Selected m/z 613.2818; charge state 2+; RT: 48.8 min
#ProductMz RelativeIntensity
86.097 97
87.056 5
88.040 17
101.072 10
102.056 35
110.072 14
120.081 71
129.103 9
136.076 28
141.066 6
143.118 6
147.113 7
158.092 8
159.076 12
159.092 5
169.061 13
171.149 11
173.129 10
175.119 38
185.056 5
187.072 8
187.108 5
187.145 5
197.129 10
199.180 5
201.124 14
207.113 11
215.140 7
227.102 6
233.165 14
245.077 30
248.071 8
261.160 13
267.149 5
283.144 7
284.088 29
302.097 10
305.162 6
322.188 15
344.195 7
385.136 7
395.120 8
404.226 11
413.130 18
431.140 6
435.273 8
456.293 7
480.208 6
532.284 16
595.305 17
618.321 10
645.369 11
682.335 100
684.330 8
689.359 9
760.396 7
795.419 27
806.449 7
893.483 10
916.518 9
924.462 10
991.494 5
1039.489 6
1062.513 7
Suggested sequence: EGDEISC[Carbamidomethyl]IFR
Confidence: firm
Calculated monoisotopic mass: 1224.5445 Da
Mass error: +3.7 ppm
Intensity explained: 67%
Backbone bonds with an ion: 8 of 9
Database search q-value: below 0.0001
Neutral mass: 1224.549 Da
Annotation: 175.119 (y(1)); 322.188 (y(2)); 435.273 (y(3)); 595.305 (y(4)); 682.335 (y(5)); 795.419 (y(6)); 924.462 (y(7)); 1039.489 (y(8)); 187.072 (b(2)); 302.097 (b(3)); 431.140 (b(4)); 158.092 (y(1)-NH3); 305.162 (y(2)-NH3); 169.061 (b(2)-H2O); 284.088 (b(3)-H2O); 413.130 (b(4)-H2O); 102.056 (a(1)); 159.076 (a(2)); 173.129 (internal-IS-CO); 201.124 (internal-IS); 233.165 (internal-IF-CO); 245.077 (internal-DE); 248.071 (internal-SC[Carbamidomethyl]); 261.160 (internal-IF); 86.097 (imm. L/I); 88.040 (imm. D); 120.081 (imm. F)

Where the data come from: The peptides result from digestion with trypsin. Fragmented using HCD.